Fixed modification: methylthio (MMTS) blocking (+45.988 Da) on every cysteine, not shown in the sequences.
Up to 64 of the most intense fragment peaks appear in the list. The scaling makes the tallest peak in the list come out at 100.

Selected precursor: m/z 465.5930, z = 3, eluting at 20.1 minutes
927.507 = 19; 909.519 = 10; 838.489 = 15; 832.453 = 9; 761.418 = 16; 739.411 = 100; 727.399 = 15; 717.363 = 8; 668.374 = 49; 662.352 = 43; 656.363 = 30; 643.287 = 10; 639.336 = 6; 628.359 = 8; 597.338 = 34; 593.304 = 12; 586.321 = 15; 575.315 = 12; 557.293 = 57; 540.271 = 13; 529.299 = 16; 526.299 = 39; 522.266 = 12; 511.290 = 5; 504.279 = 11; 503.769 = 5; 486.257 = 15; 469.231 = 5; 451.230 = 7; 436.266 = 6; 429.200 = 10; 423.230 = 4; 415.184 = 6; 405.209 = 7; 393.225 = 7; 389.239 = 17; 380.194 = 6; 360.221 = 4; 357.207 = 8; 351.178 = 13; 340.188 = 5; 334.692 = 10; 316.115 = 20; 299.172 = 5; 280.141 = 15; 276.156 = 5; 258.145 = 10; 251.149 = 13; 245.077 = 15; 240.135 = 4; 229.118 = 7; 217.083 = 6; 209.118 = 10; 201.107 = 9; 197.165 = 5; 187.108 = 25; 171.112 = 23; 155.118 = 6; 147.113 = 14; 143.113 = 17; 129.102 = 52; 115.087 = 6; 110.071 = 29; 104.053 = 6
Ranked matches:
  KLDEAVAAAHLEK (0.99)
Mods: none
Calculated mass: 1393.7565 Da
Mass error: +0.5 ppm
Matched intensity: 69%
Cleavages seen: 9 of 12
Observed mass: 1393.757 Da
Order not fixed by the main ion series: K1-E4
Matched peaks: 110.07 -> Imm-H, 129.10 -> y1-H2O+, 147.11 -> y1+, 171.11 -> internal AV, 217.08 -> internal DE-CO, 229.12 -> internal LD, 245.08 -> internal DE, 251.15 -> internal HL, 258.15 -> y2-H2O+, 276.16 -> y2+, 280.14 -> internal AAH, 299.17 -> y5++, 316.12 -> internal DEA, 334.69 -> y6++, 340.19 -> b3-NH3+, 351.18 -> internal AAAH, 380.19 -> internal HLE, 389.24 -> y3+, 393.23 -> internal AAHL, 415.18 -> internal DEAV, 429.20 -> internal LDEA, 451.23 -> internal AHLE, 469.23 -> b4-NH3+, 486.26 -> b4+, 503.77 -> b10++, 526.30 -> y4+, 529.30 -> a5+, 540.27 -> b5-NH3+, 557.29 -> b5+, 597.34 -> y5+, 639.34 -> b6-NH3+, 656.36 -> b6+, 668.37 -> y6+, 727.40 -> b7+, 739.41 -> y7+, 909.52 -> y9+

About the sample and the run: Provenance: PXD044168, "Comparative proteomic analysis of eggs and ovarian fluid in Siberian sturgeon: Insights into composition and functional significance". Organism(s): Acipenser baerii. Comparative proteomic study of eggs and ovarian fluid collected from the same five hormonally stimulated Siberian sturgeon females in the spawning season. The aim was to characterise the protein composition of both materials and identify differentially abundant proteins and their functions. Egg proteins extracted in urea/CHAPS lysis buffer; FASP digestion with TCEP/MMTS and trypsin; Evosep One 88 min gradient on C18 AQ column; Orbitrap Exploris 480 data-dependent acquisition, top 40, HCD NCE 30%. The protease here was trypsin. The instrument used was Orbitrap Exploris 480.